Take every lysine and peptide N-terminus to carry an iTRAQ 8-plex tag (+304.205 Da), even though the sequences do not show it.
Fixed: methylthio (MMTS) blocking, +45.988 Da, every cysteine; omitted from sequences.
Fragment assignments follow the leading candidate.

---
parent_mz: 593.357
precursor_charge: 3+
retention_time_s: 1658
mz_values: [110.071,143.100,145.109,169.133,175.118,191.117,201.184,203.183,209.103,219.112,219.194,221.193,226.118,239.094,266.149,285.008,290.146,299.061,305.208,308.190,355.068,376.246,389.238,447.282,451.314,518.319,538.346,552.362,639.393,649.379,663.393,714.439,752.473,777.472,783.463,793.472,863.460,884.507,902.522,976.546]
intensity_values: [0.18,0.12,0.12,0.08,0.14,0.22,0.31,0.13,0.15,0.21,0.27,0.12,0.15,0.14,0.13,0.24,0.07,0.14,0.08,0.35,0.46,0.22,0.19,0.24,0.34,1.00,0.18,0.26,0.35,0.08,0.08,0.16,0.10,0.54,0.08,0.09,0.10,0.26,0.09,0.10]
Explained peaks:
451.314: y1 +K
552.362: y2 +T
777.472: y4 +PQ
389.238: y4^2+
376.246: b1 +A
447.282: b2 +A
518.319: b3 +A
714.439: b5 +PV
902.522: b7 +ST
663.393: y3-NH3
783.463: b6-H2O
884.507: b7-H2O
226.118: PQ internal
305.208: tag ion
Candidate: AAAPVSTVPQTK 0.99
Cleavages seen: 8 of 11
Protein match: PIFI-like Ig-like domain-containing protein (CFC21_104032, A0A9R1N711)
Protein positions: 51-62
Taxon: Triticum aestivum
Peptide ends: one end was not made by the enzyme
Order not fixed by the main ion series: P4-V5, S6-T7, P9-Q10

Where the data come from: This one is from Triticum aestivum. Near-isogenic wheat lines differing at the drought tolerance QTL qDSI.4B.1 on chromosome 4BS (tolerant versus susceptible isolines) were grown under well-watered or drought stress conditions, and flag leaves were sampled 7 days after anthesis. Leaf proteomes were compared by iTRAQ 8-plex labelling to find proteins behind the tolerance, with three biological replicates. Sample details: strain: near-isogenic line pair qDSI.4B.1-8; material: flag leaf; time: 7 days after anthesis; fraction: 8. Protein digestion was performed with trypsin. Which instrument? Q Exactive HF.